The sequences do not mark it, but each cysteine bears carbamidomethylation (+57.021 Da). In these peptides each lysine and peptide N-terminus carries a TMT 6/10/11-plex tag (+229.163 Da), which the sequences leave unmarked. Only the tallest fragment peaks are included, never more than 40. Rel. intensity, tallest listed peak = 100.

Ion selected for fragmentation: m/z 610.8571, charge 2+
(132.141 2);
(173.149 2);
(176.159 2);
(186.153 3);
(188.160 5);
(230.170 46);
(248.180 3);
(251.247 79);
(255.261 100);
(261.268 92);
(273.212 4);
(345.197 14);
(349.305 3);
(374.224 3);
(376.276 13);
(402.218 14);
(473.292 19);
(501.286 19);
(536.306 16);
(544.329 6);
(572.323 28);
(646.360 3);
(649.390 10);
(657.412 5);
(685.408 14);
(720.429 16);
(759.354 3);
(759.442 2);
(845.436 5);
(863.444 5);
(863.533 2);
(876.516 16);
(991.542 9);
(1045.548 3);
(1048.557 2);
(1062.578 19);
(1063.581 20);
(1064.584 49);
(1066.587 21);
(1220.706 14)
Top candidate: DGVALCK
Probability correct: 0.99
Formula: C47[13C]8H95N11[15N]2O15S; Monoisotopic mass: 1219.7000 Da; Precursor mass error: -0.3 ppm; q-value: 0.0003; Measured neutral mass: 1219.700 Da
Assignments:
376.276	y1
536.306	y2
649.390	y3
720.429	y4
876.516	y6
345.197	b1
402.218	b2
501.286	b3
572.323	b4
685.408	b5
845.436	b6
374.224	a2
473.292	a3
544.329	a4
657.412	a5
1220.706	parent
230.170	cleaved tag

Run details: Sample from Mytilus galloprovincialis. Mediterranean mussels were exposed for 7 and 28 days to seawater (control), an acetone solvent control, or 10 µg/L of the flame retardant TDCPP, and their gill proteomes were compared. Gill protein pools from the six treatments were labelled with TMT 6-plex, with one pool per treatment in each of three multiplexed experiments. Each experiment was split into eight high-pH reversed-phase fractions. Sample details: run type: fraction series; material: gills; mixed conditions: control, solvent control (acetone) and TDCPP 10 µg/L at 7 and 28 days; extract: high pH reversed-phase peptide fraction; fraction: fraction 4. The digestion used trypsin. Instrument of acquisition: LTQ Orbitrap Elite.